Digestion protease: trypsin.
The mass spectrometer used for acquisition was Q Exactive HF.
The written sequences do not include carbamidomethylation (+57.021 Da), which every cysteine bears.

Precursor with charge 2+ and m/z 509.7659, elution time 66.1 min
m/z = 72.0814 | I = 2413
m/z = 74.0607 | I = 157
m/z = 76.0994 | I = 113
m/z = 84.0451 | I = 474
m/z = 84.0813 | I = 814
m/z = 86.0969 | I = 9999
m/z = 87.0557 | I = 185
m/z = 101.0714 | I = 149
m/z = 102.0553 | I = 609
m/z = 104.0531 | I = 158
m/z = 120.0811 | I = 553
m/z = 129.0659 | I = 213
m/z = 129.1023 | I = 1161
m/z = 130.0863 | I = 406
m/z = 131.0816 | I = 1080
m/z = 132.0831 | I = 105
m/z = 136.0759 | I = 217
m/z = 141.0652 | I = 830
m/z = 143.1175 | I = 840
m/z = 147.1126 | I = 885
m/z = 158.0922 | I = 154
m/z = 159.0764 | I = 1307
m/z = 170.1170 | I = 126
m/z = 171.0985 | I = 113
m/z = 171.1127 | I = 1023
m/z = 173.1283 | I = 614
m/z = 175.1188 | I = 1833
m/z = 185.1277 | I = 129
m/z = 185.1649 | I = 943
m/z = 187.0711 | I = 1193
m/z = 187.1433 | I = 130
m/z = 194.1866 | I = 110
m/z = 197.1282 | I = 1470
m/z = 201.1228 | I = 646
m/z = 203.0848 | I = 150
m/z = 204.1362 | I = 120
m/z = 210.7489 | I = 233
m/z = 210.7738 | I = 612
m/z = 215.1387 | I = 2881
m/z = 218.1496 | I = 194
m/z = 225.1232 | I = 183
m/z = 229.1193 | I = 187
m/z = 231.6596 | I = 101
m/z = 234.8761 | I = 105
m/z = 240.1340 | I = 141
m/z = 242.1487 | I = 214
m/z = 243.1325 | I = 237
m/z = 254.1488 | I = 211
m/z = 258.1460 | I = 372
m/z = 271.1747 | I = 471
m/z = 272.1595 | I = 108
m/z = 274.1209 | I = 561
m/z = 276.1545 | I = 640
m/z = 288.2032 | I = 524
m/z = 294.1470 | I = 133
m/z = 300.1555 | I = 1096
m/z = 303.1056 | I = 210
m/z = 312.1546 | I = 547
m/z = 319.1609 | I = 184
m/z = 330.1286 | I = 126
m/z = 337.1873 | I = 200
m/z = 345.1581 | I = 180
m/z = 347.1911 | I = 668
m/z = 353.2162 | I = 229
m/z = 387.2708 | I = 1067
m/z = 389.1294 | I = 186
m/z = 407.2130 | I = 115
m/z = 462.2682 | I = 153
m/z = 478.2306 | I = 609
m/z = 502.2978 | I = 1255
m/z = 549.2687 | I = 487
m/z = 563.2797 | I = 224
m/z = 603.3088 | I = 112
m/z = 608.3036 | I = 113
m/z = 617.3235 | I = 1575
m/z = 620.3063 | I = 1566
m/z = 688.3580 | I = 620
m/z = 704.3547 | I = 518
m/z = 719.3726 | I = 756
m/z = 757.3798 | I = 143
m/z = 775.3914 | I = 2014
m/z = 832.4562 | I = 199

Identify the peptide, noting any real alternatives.
ADLVAAMAEK 99%

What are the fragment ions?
[(86.10, "L/I immonium"), (72.08, "V immonium"), (620.31, "y6"), (159.08, "a2"), (187.07, "b2"), (129.10, "y1-18"), (300.16, "b3"), (171.11, "int. VA"), (147.11, "y1"), (143.12, "int. VA-28"), (84.08, "K-17 immonium"), (719.37, "y7"), (347.19, "y3"), (201.12, "int. DL-28"), (276.15, "y2"), (102.06, "E immonium"), (478.23, "y4"), (274.12, "int. AAM"), (549.27, "y5"), (84.05, "E-18 immonium"), (130.09, "y1-17"), (258.15, "y2-18"), (242.15, "int. VAA"), (832.46, "y8"), (229.12, "int. DL"), (345.16, "int. AAMA"), (104.05, "M immonium"), (203.08, "int. AM"), (272.16, "a3")]

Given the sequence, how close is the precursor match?
m/z calculated: 509.7655. Resulting error: +0.8 ppm.

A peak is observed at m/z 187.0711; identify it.
The peak at m/z 187.0711 belongs to b2, i.e. the first 2 residues (AD), charge 1+.